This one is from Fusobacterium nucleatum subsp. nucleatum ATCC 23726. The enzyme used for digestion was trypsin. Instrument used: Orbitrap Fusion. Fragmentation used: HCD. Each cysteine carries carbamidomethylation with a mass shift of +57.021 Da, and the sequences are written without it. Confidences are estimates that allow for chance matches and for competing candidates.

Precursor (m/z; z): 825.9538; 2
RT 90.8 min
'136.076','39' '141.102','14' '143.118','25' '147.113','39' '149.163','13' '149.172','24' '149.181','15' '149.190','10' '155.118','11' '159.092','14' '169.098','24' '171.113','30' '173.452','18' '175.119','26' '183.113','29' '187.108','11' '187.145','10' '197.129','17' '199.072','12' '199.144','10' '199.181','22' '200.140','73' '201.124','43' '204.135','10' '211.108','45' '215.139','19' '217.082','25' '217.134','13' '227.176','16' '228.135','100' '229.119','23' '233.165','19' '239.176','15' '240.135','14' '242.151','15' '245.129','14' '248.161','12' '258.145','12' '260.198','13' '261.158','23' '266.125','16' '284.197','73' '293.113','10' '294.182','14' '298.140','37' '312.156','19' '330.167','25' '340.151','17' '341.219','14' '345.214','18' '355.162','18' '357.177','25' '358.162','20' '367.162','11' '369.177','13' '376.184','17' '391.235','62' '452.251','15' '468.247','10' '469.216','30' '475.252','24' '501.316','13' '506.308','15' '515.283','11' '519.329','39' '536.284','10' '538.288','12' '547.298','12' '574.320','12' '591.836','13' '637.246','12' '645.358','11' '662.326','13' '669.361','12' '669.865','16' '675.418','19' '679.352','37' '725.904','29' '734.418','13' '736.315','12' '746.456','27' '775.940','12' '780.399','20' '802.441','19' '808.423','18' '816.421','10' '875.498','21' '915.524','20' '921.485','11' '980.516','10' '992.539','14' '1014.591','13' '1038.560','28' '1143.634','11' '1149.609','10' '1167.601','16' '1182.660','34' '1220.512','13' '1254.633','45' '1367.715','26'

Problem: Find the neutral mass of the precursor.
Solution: 1649.893 Da. Working: subtract the proton mass 1.00728 from the m/z, then multiply by 2.

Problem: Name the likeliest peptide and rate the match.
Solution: {"GLILSEYEAGVKPFK": 0.90}

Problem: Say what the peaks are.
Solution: imm Y 136.076, a2 143.118, y1 147.113, b2 171.113, internal-AGV 228.135, b3 284.197, y2 294.182, internal-LSE-H2O 312.156, internal-LSE 330.167, internal-EAGV 357.177, y3 391.235, y4-H2O 501.316, y4 519.329, y6 675.418, y7 746.456, y8 875.498, y9 1038.560, y10 1167.601, y11 1254.633, y12 1367.715

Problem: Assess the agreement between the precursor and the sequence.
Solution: The calculated m/z equals 825.9587; accordingly, the error equals -5.9 ppm.

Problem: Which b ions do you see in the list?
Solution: b2 and b3.

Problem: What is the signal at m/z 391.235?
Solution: The signal at m/z 391.235 is annotated y3: the last 3 residues (PFK), charge 1+.

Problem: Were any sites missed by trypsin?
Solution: None were missed.